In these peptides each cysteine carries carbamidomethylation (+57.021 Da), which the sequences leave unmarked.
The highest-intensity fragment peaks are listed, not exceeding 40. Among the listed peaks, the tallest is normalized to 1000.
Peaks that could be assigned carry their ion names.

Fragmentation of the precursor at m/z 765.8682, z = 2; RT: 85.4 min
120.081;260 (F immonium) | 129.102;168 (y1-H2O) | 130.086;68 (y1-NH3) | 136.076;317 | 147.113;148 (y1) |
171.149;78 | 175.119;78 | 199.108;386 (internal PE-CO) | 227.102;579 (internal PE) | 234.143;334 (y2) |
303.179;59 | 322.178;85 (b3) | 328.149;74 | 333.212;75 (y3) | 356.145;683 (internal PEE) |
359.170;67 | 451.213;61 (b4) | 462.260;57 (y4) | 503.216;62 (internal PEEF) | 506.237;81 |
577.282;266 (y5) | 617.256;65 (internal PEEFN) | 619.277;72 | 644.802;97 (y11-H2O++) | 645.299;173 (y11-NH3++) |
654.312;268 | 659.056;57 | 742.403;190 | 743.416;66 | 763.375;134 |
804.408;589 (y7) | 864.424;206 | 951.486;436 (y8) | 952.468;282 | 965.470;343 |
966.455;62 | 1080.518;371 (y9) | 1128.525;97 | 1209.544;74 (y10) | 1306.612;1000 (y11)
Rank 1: [Gln->pyro-Glu]-QLPEEFNIDEVSK
ID confidence: 0.99
Mods: cyclisation to pyroglutamate on the N-terminus; Formula: C68H103N15O25; Theoretical neutral mass: 1529.7250 Da; Explained intensity: 70%; Cleavages seen: 10 of 12; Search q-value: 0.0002; Protein match: Dynein, axonemal, heavy chain 3, isoform D (Dnah3, Q9VZ77); Position in protein: 4110-4122; Taxon: Drosophila melanogaster; Residues the ladder does not order: Q1-L2, N7-I8
Likely also present: YSVTNVPFNFYTTSEMLQR [z=3] - y1 175.119, y2 303.179, y6 763.375, y7 864.424, y8 965.470, y9 1128.525

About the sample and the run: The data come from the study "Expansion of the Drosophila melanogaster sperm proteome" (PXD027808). Sample source (organism): Drosophila melanogaster. Sample details: strain: w1118; material: sperm from seminal vesicles; time: 7 days old; medium: cornmeal medium. Proteins were proteolysed with trypsin. Recorded on Q Exactive.